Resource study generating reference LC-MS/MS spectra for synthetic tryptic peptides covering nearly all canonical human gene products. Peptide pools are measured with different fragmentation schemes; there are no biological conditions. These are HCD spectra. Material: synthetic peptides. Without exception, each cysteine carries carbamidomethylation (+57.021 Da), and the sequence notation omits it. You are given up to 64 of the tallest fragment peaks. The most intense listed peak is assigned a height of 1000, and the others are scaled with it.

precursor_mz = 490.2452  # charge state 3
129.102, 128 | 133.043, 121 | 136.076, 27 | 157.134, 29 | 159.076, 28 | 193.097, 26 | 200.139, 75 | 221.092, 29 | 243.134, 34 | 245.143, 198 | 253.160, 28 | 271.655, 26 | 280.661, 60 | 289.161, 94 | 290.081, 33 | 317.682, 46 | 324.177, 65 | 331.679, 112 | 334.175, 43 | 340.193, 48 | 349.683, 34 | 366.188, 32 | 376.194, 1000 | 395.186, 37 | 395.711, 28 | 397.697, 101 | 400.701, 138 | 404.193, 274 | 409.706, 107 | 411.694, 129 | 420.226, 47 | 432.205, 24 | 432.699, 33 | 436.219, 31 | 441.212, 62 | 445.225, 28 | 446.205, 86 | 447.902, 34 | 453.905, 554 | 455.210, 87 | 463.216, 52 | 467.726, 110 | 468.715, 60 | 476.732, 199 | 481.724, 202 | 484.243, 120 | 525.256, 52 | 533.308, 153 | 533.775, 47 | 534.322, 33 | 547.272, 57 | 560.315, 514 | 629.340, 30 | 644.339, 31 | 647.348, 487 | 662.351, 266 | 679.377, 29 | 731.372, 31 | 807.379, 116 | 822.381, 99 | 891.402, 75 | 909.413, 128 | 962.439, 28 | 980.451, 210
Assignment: AKGYLECSALSNR - high, 98%
PTMs: only the fixed ones | Elemental formula: C61H101N19O21S | Calculated mass: 1467.7140 Da | Intensity explained: 73% | Bonds covered: 9 of 12 | Observed mass: 1467.714 Da | Residues the ladder does not order: A1-K2, G3-Y4, N12-R13
Peak assignments:
| m/z | ion |
|---|---|
| 133.043 | imm. C(cam) |
| 136.076 | imm. Y |
| 159.076 | int(SA) |
| 193.097 | int(GY-28) |
| 200.139 | b(2) |
| 221.092 | int(GY) |
| 243.134 | int(LE) |
| 245.143 | y(4)^2+ |
| 271.655 | y(5)-18^2+ |
| 280.661 | y(5)^2+ |
| 289.161 | y(2) |
| 290.081 | int(EC) |
| 324.177 | y(6)^2+ |
| 331.679 | b(6)^2+ |
| 334.175 | int(GYL) |
| 376.194 | y(3) |
| 395.186 | y(7)-18^2+ |
| 404.193 | y(7)^2+ |
| 411.694 | b(7)^2+ |
| 420.226 | b(4) |
| 446.205 | b(8)-18^2+ |
| 455.210 | b(8)^2+ |
| 463.216 | int(GYLE) |
| 468.715 | y(8)^2+ |
| 481.724 | b(9)-18^2+ |
| 484.243 | precursor-18^3+ |
| 525.256 | y(9)^2+ |
| 533.308 | b(5) |
| 547.272 | b(10)^2+ |
| 560.315 | y(5) |
| 629.340 | y(6)-18 |
| 644.339 | b(6)-18 |
| 647.348 | y(6) |
| 662.351 | b(6) |
| 807.379 | y(7) |
| 822.381 | b(7) |
| 891.402 | b(8)-18 |
| 909.413 | b(8) |
| 962.439 | b(9)-18 |
| 980.451 | b(9) |